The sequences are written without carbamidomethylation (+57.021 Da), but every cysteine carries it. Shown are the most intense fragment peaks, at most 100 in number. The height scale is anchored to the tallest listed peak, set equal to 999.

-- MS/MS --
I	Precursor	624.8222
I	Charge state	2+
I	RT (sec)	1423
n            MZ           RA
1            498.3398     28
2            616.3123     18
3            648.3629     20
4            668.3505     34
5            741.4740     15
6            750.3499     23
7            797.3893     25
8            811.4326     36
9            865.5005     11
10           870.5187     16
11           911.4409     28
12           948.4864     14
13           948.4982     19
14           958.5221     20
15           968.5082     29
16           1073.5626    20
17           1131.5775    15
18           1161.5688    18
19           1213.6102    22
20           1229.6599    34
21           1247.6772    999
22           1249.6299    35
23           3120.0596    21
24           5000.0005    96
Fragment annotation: 668.3505: y6, 797.3893: y7, 911.4409: y8, 616.3123: precursor-NH3^2
Peptide: [-17.0265]-QIINEAQQGHK - 0.90
PTMs: cyclisation to pyroglutamate on the N-terminus
Theoretical neutral mass: 1247.6258 Da
Precursor error: +3.2 ppm
Share of listed intensity explained: 7%
Bond coverage: 3 of 10
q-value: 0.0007
Observed mass: 1247.630 Da
Order taken from the database: Q1-I3, A6-K11

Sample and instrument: Derived from Adineta vaga. Sample details: material: whole animal soluble protein extract. The sample was digested using trypsin. The experiment used timsTOF Pro as its mass spectrometer.